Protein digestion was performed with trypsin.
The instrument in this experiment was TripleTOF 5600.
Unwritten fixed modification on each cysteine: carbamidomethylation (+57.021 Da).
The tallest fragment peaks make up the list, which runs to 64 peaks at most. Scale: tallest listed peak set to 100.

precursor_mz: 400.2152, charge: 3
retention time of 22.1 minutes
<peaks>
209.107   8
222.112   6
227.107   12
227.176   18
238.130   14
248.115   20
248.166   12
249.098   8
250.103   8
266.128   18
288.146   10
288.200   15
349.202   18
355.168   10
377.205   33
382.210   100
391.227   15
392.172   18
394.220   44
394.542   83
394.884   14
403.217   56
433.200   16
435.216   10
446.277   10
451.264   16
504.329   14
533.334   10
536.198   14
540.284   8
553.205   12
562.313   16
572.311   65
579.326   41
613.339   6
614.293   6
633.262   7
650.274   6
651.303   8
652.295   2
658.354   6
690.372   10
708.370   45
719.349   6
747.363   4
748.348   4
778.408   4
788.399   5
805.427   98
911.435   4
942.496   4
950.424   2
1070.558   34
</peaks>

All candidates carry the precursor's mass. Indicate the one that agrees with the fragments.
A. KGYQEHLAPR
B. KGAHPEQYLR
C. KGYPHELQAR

The peptide is KGAHPEQYLR (B). Matched b and y ions per candidate: 1 for A, 10 for B and 2 for C.

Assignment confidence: 0.99
Peak identities:
* 288.200 = y2
* 394.220 = b4
* 394.542 = precursor-17(3+)
* 403.217 = y6(2+)
* 451.264 = y3
* 579.326 = y4
* 708.370 = y5
* 788.399 = y6-17
* 805.427 = y6
* 911.435 = b8
* 942.496 = y7
* 1070.558 = y9